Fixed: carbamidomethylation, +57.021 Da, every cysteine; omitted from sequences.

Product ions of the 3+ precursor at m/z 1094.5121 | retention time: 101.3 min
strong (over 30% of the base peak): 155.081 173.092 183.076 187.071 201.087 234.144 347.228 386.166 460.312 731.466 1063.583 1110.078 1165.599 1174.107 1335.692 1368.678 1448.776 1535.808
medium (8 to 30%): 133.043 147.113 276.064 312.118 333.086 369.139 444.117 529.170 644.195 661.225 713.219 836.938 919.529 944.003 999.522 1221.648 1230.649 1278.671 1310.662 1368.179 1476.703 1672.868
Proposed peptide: EAEGCDCLQGFQLTHSLGGGTGSGMGTLLLSK
Assignment confidence: 50%
Alternatives: EAEGCDCLQGFQLTHSLGGGTGSGMGTLLISK [50%]
Peak labels for the first candidate:
- y15, 1335.692
- y23^2, 1110.078
- y2, 234.144
- y24-17^2, 1165.599
- y3, 347.228
- y17, 1535.808
- a2, 173.092
- b2, 201.087
- b2-18, 183.076
- y27^2 13C, 1368.678
- y4, 460.312
- y11, 1063.583
- int(EG), 187.071
- y7, 731.466
- y16, 1448.776
- y24^2, 1174.107
- y14, 1278.671
- y25^2, 1230.649
- b6-18, 644.195
- b3-18, 312.118
- y18^2, 836.938
- y26^2, 1310.662
- y18, 1672.868
- b5-18, 529.170
- b4-18, 369.139
- y9, 919.529
- y21-17^2, 999.522
- y13, 1221.648
- y27^2, 1368.179
- imm. C(cam), 133.043
- int(GCD), 333.086
- y29^2, 1476.703
- y1, 147.113
- int(CD), 276.064
- y20^2, 944.003

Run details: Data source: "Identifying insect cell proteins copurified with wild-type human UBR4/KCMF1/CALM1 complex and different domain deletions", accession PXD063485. The material is from Trichoplusia ni. Sample conditions: strain: High Five cells; material: purified recombinant human UBR4/KCMF1/CALM1 complex with copurified insect proteins; extract: HisTrap affinity and size-exclusion purification. The digestion used trypsin. The measurements used Orbitrap Exploris 480 as the mass spectrometer and HCD for fragmentation.